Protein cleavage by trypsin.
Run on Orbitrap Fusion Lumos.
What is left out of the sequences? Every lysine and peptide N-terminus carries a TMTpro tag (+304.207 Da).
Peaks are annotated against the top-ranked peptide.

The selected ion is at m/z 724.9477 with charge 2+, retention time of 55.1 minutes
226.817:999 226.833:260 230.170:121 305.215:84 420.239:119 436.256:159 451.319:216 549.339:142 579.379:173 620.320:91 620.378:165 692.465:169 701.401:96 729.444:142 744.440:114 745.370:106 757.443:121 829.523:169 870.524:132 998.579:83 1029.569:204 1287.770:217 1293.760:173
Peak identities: 451.319 = y1, 579.379 = y2, 829.523 = y4, 692.465 = y3, 620.378 = b3, 436.256 = b1, 549.339 = b2, 729.444 = a4, 870.524 = b5, 757.443 = b4, 305.215 = whole tag, 998.579 = b6
Leading candidate: MIAHLQK
Certainty: 0.99
Elemental formula: C53[13C]14H115N13[15N]4O15S | Theoretical neutral mass: 1447.8830 Da | Matched intensity: 41% | Backbone bonds with an ion: 6 of 6 | Precursor neutral mass: 1447.881 Da